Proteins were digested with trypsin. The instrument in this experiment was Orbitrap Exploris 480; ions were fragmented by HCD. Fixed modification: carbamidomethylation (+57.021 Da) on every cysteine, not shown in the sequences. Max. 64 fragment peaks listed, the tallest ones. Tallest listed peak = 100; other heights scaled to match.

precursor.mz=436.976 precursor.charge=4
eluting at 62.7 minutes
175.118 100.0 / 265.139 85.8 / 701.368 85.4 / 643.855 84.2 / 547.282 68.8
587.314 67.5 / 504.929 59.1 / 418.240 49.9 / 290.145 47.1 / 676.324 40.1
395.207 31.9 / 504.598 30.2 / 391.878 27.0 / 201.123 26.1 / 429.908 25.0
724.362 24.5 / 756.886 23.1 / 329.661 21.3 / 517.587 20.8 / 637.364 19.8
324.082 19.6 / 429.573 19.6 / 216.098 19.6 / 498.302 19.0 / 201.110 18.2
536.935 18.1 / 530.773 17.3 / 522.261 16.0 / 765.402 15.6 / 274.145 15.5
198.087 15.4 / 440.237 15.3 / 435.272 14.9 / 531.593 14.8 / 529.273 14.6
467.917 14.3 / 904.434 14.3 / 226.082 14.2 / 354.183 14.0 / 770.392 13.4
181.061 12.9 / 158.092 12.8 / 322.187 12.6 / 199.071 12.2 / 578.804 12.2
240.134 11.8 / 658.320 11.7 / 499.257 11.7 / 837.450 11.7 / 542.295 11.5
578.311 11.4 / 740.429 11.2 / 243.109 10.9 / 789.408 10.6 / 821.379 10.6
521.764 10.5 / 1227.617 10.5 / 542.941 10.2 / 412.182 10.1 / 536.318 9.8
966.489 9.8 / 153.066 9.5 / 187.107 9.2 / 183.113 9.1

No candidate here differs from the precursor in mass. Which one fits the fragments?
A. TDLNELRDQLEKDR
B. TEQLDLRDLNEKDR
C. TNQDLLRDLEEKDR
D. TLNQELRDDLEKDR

Choose C, TNQDLLRDLEEKDR. Number of matched b and y ions: 5 for A, 5 for B, 19 for C and 5 for D.

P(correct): 0.99
Peak labels: {"175.118": "y1 +R", "290.145": "y2 +D", "418.240": "y3 +K", "547.282": "y4 +E", "274.145": "y4++", "676.324": "y5 +E", "789.408": "y6 +L", "395.207": "y6++", "904.434": "y7 +D", "530.773": "y8++ +R", "354.183": "y8+++", "587.314": "y9++ +L", "391.878": "y9+++", "643.855": "y10++ +L", "429.573": "y10+++", "701.368": "y11++ +D", "467.917": "y11+++", "765.402": "y12++ +Q", "216.098": "b2 +TN", "158.092": "y1-NH3", "201.110": "y3-NH3++", "529.273": "y4-H2O", "265.139": "y4-H2O++", "658.320": "y5-H2O", "329.661": "y5-H2O++", "521.764": "y8-H2O++", "522.261": "y8-NH3++", "578.311": "y9-H2O++", "578.804": "y9-NH3++", "756.886": "y12-NH3++", "198.087": "b2-H2O", "199.071": "b2-NH3", "243.109": "int. NQ", "498.302": "int. DLLR", "429.908": "y10+++ isotope"}